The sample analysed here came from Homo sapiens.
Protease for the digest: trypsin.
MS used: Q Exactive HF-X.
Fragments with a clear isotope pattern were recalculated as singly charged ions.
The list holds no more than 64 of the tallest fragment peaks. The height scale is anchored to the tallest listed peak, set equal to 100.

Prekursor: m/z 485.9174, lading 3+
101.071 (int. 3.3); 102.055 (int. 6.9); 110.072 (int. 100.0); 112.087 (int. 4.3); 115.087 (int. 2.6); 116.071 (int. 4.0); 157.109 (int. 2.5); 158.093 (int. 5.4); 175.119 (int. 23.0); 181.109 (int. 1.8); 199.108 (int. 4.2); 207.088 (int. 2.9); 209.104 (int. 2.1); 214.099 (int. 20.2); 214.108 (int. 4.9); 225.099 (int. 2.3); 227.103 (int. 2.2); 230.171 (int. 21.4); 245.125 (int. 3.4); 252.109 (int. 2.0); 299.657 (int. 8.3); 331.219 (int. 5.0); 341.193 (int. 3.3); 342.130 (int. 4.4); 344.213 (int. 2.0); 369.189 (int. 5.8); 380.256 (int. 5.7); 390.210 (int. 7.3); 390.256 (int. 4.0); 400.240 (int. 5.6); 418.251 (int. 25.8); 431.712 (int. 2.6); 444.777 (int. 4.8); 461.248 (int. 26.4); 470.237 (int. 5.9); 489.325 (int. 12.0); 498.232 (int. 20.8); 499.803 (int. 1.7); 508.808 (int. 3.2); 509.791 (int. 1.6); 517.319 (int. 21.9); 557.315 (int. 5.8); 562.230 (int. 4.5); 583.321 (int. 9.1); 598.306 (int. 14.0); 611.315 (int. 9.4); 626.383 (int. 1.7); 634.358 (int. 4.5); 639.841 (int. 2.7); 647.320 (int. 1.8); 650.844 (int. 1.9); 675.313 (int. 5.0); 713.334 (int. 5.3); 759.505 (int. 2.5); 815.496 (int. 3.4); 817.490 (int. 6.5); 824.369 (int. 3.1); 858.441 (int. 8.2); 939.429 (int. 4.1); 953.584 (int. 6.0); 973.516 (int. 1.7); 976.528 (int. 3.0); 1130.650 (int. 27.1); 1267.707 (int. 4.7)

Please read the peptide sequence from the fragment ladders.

Neutral mass 1454.730 Da (precursor m/z 485.9174, 3+).

Stepping through the y ions from the C-terminus, beginning from water plus a proton (19.018):
y1 175.119: +156.101 = R
y3 390.210: +215.091 = a gap consistent with N + T, or Q + S
y4 461.248: +71.038 = A
y5 598.306: +137.058 = H
y6 713.334: +115.028 = tentatively D
y8 939.429: +226.095 = a gap consistent with E + P
Between the last y ion and the whole peptide (MH+): 516.31 = a gap consistent with M + R, or T + W, after taking off the terminal +229.16

b series from the N-terminal end, starting value H+ (1.007):
b1 331.219: +330.212 = T with the terminal +229.16
b2 418.251: +87.032 = S
b3 517.319: +99.068 = V
b? 858.441: +341.122 = a gap, not read here

Putting the steps together: [+229.1629]-TSV<gap 226.095><gap 115.028>HA<gap 215.091>R. This is not a full sequence.

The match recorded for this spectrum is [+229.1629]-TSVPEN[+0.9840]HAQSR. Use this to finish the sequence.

226.095 Da is PE, whose residues add up to 226.095.
115.028 Da is N[+0.9840], whose residues add up to 115.027.
215.091 Da is QS, whose residues add up to 215.091.
The whole peptide comes to 1454.732 Da, against 1454.730 measured.

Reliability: 0.99
Peak identities:
- Q immonium, 101.071
- E immonium, 102.055
- H immonium, 110.072
- R-NH3 immonium, 112.087
- y1-H2O+, 157.109
- y1-NH3+, 158.093
- y1+, 175.119
- int HA-CO, 181.109
- int PE-CO, 199.108
- int HA, 209.104
- int PE, 227.103
- tag ion, 230.171
- y2-NH3+, 245.125
- y5++, 299.657
- b1+, 331.219
- int PEN[+0.9840], 342.130
- y3+, 390.210
- a2+, 390.256
- b2-H2O+, 400.240
- b2+, 418.251
- y4+, 461.248
- a3+, 489.325
- b3+, 517.319
- y5+, 598.306
- y6+, 713.334
- y7-H2O+, 824.369
- b6+, 858.441
- y8+, 939.429